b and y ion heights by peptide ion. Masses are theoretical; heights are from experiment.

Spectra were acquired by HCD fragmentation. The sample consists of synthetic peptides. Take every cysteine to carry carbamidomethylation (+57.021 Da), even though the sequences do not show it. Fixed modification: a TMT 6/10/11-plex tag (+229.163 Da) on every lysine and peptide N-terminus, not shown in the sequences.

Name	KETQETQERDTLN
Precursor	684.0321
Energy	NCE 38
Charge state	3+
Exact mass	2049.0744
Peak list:
x = 133.061; y = 61; ann = y1,
x = 246.145; y = 15; ann = y2,
x = 294.218; y = 30; ann = b1^2,
x = 358.739; y = 100; ann = b2^2,
x = 409.263; y = 56; ann = b3^2,
x = 473.292; y = 59; ann = b4^2,
x = 537.813; y = 96; ann = b5^2,
x = 587.428; y = 9; ann = b1,
x = 588.337; y = 56; ann = b6^2,
x = 618.321; y = 23; ann = y5,
x = 652.367; y = 57; ann = b7^2,
x = 716.888; y = 50; ann = b8^2,
x = 747.363; y = 7; ann = y6,
x = 794.938; y = 3; ann = b9^2,
x = 817.518; y = 4; ann = b3,
x = 852.452; y = 8; ann = b10^2,
x = 875.422; y = 10; ann = y7,
x = 902.976; y = 19; ann = b11^2,
x = 976.469; y = 21; ann = y8,
x = 1074.620; y = 3; ann = b5,
x = 1105.512; y = 10; ann = y9,
x = 1233.571; y = 6; ann = y10,
x = 1334.618; y = 7; ann = y11,
x = 1463.661; y = 2; ann = y12
//

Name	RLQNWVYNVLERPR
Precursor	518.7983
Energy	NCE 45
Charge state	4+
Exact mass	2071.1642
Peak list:
x = 175.119; y = 55; ann = y1,
x = 193.639; y = 15; ann = b1^2,
x = 214.640; y = 14; ann = y3^2,
x = 250.181; y = 1; ann = b2^2,
x = 257.161; y = 1; ann = y6^3,
x = 272.172; y = 55; ann = y2,
x = 279.161; y = 4; ann = y4^2,
x = 295.175; y = 3; ann = y7^3,
x = 314.211; y = 9; ann = b3^2,
x = 335.703; y = 5; ann = y5^2,
x = 371.232; y = 54; ann = b4^2,
x = 385.238; y = 8; ann = y6^2,
x = 428.273; y = 11; ann = y3,
x = 442.259; y = 17; ann = y7^2,
x = 464.272; y = 100; ann = b5^2,
x = 499.355; y = 19; ann = b2,
x = 513.806; y = 76; ann = b6^2,
x = 523.791; y = 31; ann = y8^2,
x = 525.279; y = 2; ann = y12^3,
x = 557.315; y = 13; ann = y4,
x = 573.325; y = 18; ann = y9^2,
x = 595.338; y = 31; ann = b7^2,
x = 627.414; y = 7; ann = b3,
x = 652.359; y = 32; ann = b8^2,
x = 666.365; y = 5; ann = y10^2,
x = 670.399; y = 17; ann = y5,
x = 701.893; y = 2; ann = b9^2,
x = 723.386; y = 3; ann = y11^2,
x = 741.457; y = 25; ann = b4,
x = 769.468; y = 7; ann = y6,
x = 843.957; y = 2; ann = y13^2,
x = 883.511; y = 10; ann = y7,
x = 927.536; y = 19; ann = b5,
x = 1026.605; y = 12; ann = b6,
x = 1046.574; y = 6; ann = y8,
x = 1145.643; y = 2; ann = y9,
x = 1189.668; y = 3; ann = b7,
x = 1303.711; y = 3; ann = b8
//

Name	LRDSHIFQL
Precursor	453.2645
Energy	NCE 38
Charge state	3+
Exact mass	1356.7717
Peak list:
x = 132.102; y = 7; ann = y1,
x = 260.160; y = 1; ann = y2,
x = 307.695; y = 5; ann = b3^2,
x = 351.211; y = 6; ann = b4^2,
x = 419.740; y = 100; ann = b5^2,
x = 476.282; y = 30; ann = b6^2,
x = 549.817; y = 9; ann = b7^2,
x = 613.846; y = 2; ann = b8^2,
x = 701.414; y = 2; ann = b4,
x = 838.473; y = 13; ann = b5
//

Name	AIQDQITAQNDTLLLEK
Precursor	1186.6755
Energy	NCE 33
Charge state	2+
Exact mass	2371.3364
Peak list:
x = 301.207; y = 55; ann = b1,
x = 376.276; y = 83; ann = y1,
x = 414.291; y = 50; ann = b2,
x = 505.318; y = 50; ann = y2,
x = 542.350; y = 31; ann = b3,
x = 618.402; y = 45; ann = y3,
x = 657.377; y = 100; ann = b4,
x = 731.486; y = 26; ann = y4,
x = 785.435; y = 45; ann = b5,
x = 844.570; y = 10; ann = y5,
x = 898.520; y = 40; ann = b6,
x = 945.618; y = 24; ann = y6,
x = 999.567; y = 19; ann = b7,
x = 1060.645; y = 7; ann = y7,
x = 1070.604; y = 14; ann = b8,
x = 1174.688; y = 12; ann = y8,
x = 1198.663; y = 12; ann = b9,
x = 1302.747; y = 7; ann = y9,
x = 1312.706; y = 2; ann = b10,
x = 1373.784; y = 7; ann = y10,
x = 1427.733; y = 7; ann = b11,
x = 1474.831; y = 12; ann = y11,
x = 1587.916; y = 2; ann = y12,
x = 1715.974; y = 2; ann = y13
//

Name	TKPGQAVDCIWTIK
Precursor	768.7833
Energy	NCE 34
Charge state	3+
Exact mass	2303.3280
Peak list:
x = 331.218; y = 6; ann = b1,
x = 344.742; y = 22; ann = b2^2,
x = 376.276; y = 76; ann = y1,
x = 388.747; y = 3; ann = y4^2,
x = 421.779; y = 5; ann = b4^2,
x = 485.808; y = 34; ann = b5^2,
x = 489.360; y = 52; ann = y2,
x = 521.326; y = 57; ann = b6^2,
x = 570.861; y = 46; ann = b7^2,
x = 590.407; y = 76; ann = y3,
x = 628.374; y = 100; ann = b8^2,
x = 688.476; y = 12; ann = b2,
x = 708.389; y = 83; ann = b9^2,
x = 764.932; y = 49; ann = b10^2,
x = 776.487; y = 71; ann = y4,
x = 808.937; y = 2; ann = y12^2,
x = 857.971; y = 10; ann = b11^2,
x = 889.571; y = 9; ann = y5,
x = 908.495; y = 6; ann = b12^2,
x = 965.037; y = 1; ann = b13^2,
x = 970.609; y = 3; ann = b5,
x = 987.566; y = 2; ann = y13^2,
x = 1041.646; y = 2; ann = b6,
x = 1049.602; y = 12; ann = y6,
x = 1140.714; y = 2; ann = b7,
x = 1164.628; y = 11; ann = y7,
x = 1255.741; y = 3; ann = b8,
x = 1263.697; y = 2; ann = y8,
x = 1334.734; y = 1; ann = y9,
x = 1415.772; y = 2; ann = b9,
x = 1528.856; y = 1; ann = b10,
x = 1616.867; y = 1; ann = y12
//

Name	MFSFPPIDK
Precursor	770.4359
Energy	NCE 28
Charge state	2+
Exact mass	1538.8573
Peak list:
x = 361.211; y = 24; ann = b1,
x = 376.276; y = 61; ann = y1,
x = 399.750; y = 9; ann = y5^2,
x = 491.303; y = 9; ann = y2,
x = 508.279; y = 18; ann = b2,
x = 595.311; y = 23; ann = b3,
x = 701.440; y = 12; ann = y4,
x = 742.380; y = 86; ann = b4,
x = 798.492; y = 100; ann = y5,
x = 839.432; y = 3; ann = b5,
x = 945.561; y = 10; ann = y6,
x = 1032.593; y = 9; ann = y7,
x = 1049.569; y = 2; ann = b7,
x = 1164.596; y = 15; ann = b8,
x = 1179.661; y = 11; ann = y8
//

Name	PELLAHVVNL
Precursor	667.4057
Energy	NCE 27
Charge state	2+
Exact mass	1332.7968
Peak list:
x = 246.145; y = 7; ann = y2,
x = 345.213; y = 6; ann = y3,
x = 444.282; y = 3; ann = y4,
x = 445.768; y = 85; ann = b6^2,
x = 456.266; y = 2; ann = b2,
x = 495.303; y = 100; ann = b7^2,
x = 544.837; y = 79; ann = b8^2,
x = 569.350; y = 2; ann = b3,
x = 581.341; y = 4; ann = y5,
x = 601.858; y = 52; ann = b9^2,
x = 652.378; y = 2; ann = y6,
x = 682.434; y = 6; ann = b4,
x = 753.471; y = 20; ann = b5,
x = 890.530; y = 10; ann = b6,
x = 989.598; y = 8; ann = b7,
x = 1088.667; y = 2; ann = b8
//

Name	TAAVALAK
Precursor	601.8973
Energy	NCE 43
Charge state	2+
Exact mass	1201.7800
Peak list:
x = 331.218; y = 61; ann = b1,
x = 376.276; y = 60; ann = y1,
x = 402.255; y = 66; ann = b2,
x = 447.313; y = 51; ann = y2,
x = 473.292; y = 100; ann = b3,
x = 560.397; y = 27; ann = y3,
x = 572.361; y = 58; ann = b4,
x = 631.434; y = 34; ann = y4,
x = 643.398; y = 56; ann = b5,
x = 730.502; y = 11; ann = y5,
x = 756.482; y = 19; ann = b6,
x = 801.540; y = 9; ann = y6,
x = 827.519; y = 8; ann = b7,
x = 872.577; y = 8; ann = y7
//